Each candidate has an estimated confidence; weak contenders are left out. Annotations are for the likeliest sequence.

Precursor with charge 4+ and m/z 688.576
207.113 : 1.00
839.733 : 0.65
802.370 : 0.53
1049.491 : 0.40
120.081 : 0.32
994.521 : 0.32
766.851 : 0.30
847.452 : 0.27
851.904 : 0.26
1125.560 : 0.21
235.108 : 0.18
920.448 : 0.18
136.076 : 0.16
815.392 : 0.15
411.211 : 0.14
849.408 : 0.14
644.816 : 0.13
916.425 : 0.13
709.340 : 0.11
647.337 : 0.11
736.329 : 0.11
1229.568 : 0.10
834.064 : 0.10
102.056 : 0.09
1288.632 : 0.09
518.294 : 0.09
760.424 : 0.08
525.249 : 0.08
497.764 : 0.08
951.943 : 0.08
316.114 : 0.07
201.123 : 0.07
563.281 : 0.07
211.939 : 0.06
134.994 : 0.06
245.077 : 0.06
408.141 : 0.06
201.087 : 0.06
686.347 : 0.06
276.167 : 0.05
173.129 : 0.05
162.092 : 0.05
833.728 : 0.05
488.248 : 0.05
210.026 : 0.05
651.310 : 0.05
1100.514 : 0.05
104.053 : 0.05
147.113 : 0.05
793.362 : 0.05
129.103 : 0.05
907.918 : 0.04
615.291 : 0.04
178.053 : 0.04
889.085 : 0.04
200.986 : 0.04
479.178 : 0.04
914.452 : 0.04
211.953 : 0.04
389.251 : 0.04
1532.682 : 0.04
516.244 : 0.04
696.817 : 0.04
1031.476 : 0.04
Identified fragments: 207.113 -> a2, 839.733 -> y21+++, 802.370 -> y13++, 1049.491 -> b9, 120.081 -> Imm-F, 994.521 -> y8, 766.851 -> y12++, 847.452 -> y7, 851.904 -> y14++, 1125.560 -> y9, 235.108 -> b2, 920.448 -> b8, 136.076 -> Imm-Y, 849.408 -> b7, 644.816 -> y10++, 916.425 -> y15++, 709.340 -> y11++, 647.337 -> y5, 736.329 -> b6, 102.056 -> Imm-E, 1288.632 -> y10, 518.294 -> y4, 760.424 -> y6, 525.249 -> b9++, 497.764 -> y8++, 951.943 -> y16++, 316.114 -> internal ADE, 201.123 -> internal SL, 563.281 -> y9++, 245.077 -> internal DE, 408.141 -> internal DEY, 201.087 -> internal AE, 173.129 -> internal SL-CO, 104.053 -> Imm-M, 147.113 -> y1, 793.362 -> y13-H2O++, 129.103 -> y1-H2O, 907.918 -> y15-NH3++, 479.178 -> internal ADEY, 389.251 -> y3, 1532.682 -> y12, 516.244 -> b9-H2O++, 1031.476 -> b9-H2O
Sequences that fit:
1. SFSERELAEVADEYMFSLEENKK | 0.99
PTMs: none
Elemental formula: C120H183N29O43S
Theoretical neutral mass: 2750.2745 Da
Share of listed intensity explained: 84%
Backbone bonds with an ion: 17 of 22
Protein: Lysine-specific demethylase 4A (KDM4A, O75164)
Position in protein: 570-592
Residues the ladder does not order: S1-F2, S3-E6, N21-K22

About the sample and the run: The material is from Homo sapiens. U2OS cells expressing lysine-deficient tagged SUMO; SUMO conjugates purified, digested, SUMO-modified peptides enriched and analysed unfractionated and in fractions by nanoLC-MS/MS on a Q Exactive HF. Sample details: strain: U2OS; material: cells; method: Q Exactive HF; fraction: F3. Proteins were digested with trypsin. Precursors were fragmented using HCD.